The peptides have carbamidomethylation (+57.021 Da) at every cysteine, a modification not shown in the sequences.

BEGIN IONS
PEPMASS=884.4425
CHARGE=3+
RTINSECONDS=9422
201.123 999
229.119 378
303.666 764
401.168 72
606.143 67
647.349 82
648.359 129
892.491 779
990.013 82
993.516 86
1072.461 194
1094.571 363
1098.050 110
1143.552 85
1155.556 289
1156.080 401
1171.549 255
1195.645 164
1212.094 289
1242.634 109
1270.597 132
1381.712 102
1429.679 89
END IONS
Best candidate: DILDTDTYIVVWTTTPFTITASR with a sodium ion in place of a proton (+21.982 Da); the site is not settled (40%)
Precursor neutral mass: 2650.306 Da
Ion assignments: 201.123 is a2, 229.119 is b2, 648.359 is y6, 892.491 is y8, 993.516 is y9, 1072.461 is b9, 1094.571 is y10, 1098.050 is y19(2+), 1143.552 is a10, 1155.556 is y20(2+), 1171.549 is b10, 1195.645 is y11, 1212.094 is y21(2+), 1270.597 is b11, 1381.712 is y12

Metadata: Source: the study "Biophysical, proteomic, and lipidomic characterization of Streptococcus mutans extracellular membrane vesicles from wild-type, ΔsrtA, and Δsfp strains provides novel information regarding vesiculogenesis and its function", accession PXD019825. In terms of species, the sample is from Streptococcus mutans serotype C. Experimental condition: material: cytoplasmic membrane; medium: Terleckyj defined medium; genotype: wild type. Digestion was done with trypsin. The experiment used Q Exactive HF as its mass spectrometer.